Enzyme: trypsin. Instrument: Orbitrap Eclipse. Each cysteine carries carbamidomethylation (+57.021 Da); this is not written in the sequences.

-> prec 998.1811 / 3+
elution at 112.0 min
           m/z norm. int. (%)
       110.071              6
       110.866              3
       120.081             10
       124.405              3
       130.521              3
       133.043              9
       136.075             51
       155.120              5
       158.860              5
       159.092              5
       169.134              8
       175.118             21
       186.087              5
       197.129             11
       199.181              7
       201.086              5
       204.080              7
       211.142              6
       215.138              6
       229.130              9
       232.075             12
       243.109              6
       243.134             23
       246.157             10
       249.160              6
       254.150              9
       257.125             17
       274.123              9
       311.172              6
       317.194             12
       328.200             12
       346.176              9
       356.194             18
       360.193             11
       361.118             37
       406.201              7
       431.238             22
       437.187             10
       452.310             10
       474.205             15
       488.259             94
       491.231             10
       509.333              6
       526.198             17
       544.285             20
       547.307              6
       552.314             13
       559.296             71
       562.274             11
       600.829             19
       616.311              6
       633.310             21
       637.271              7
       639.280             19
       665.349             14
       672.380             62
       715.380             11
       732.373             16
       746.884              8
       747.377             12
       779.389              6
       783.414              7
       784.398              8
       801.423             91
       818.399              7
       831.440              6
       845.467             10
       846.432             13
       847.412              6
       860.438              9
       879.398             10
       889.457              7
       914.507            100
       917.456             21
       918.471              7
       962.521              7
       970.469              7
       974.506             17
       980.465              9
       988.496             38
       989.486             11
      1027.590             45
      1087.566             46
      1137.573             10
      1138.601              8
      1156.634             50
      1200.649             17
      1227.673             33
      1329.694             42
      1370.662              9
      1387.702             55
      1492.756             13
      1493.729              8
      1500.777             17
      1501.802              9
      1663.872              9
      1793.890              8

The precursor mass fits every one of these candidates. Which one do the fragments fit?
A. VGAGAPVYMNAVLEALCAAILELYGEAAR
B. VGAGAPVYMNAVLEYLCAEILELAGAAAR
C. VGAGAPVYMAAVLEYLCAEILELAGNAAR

The answer is C. The b and y ion matches total 7 for A, 7 for B and 23 for C.

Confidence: confident
Labelled peaks:
  133.043 imm(C(cam))
  136.075 imm(Y)
  169.134 int PV-CO
  175.118 y1
  186.087 int NA
  197.129 int PV
  201.086 int AE
  204.080 int CA-CO
  215.138 int LE-CO
  229.130 y2-NH3
  232.075 int CA
  243.109 int AGN
  243.134 int LE
  246.157 y2
  257.125 int NAA
  274.123 int LC
  317.194 y3
  328.200 a5
  356.194 b5
  360.193 int PVY
  361.118 int CAE
  406.201 int LEY
  431.238 y4
  437.187 int YLC
  474.205 int LCAE
  488.259 y5
  491.231 int PVYM
  552.314 b7
  559.296 y6
  562.274 int PVYMA
  633.310 int PVYMAA
  672.380 y7
  715.380 b8
  783.414 y8-H2O
  784.398 y8-NH3
  801.423 y8
  889.457 a10
  914.507 y9
  917.456 b10
  988.496 b11
  1027.590 y10
  1087.566 b12
  1156.634 y11
  1200.649 b13
  1227.673 y12
  1329.694 b14
  1387.702 y13
  1492.756 b15
  1500.777 y14